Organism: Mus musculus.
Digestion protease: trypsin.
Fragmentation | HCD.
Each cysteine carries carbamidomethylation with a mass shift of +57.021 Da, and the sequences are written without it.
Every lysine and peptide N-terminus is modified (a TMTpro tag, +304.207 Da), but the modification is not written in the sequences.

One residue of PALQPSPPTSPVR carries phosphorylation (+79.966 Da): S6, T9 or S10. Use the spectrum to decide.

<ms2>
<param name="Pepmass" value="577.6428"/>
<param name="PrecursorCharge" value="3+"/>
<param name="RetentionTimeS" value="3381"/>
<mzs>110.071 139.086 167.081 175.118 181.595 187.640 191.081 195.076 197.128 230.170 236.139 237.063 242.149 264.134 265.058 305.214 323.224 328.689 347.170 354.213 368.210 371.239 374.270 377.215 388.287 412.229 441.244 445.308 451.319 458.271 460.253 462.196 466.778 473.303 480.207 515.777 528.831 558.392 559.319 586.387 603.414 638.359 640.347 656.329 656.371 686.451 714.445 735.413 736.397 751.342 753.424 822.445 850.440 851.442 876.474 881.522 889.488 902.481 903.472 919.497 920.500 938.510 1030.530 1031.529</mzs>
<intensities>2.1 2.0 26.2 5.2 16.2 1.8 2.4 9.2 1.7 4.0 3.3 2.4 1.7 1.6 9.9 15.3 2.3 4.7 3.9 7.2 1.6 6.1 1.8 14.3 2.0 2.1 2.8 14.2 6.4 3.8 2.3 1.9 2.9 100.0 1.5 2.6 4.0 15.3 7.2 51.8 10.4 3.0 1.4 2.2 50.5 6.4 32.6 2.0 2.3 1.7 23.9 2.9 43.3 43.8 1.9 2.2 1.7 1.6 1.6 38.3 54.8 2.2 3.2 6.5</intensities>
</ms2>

S6 is the site: PALQPS(+79.97)PPTSPVR. Agreement with y7++ at 377.215, y6 at 656.371 and y7 at 753.424 is found for S6 but not for T9. What is seen for y7++ at 377.215, y6 at 656.371 and y7 at 753.424 fits S6 and does not fit S10.

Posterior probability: 99%
Fragment assignments: y1 = 175.118 | y3 = 371.239 | y4 = 458.271 | y5 = 559.319 | y6 = 656.371 | y6++ = 328.689 | y7 = 753.424 | y7++ = 377.215 | b2 = 473.303 | b3 = 586.387 | b4 = 714.445 | y3-NH3 = 354.213 | y4-NH3 = 441.244 | y6-H2O = 638.359 | y7-H2O = 735.413 | y7-NH3 = 736.397 | y7-H2O++ = 368.210 | y8-H3PO4 = 822.445 | y9-H3PO4 = 919.497 | y9-H3PO4++ = 460.253 | y12-H2O++ = 656.329 | a1 = 374.270 | a2 = 445.308 | a3 = 558.392 | a4 = 686.451 | PV internal = 197.128 | PS(+79.97)-CO internal = 237.063 | LQ internal = 242.149 | PS(+79.97) internal = 265.058 | intact tag = 305.214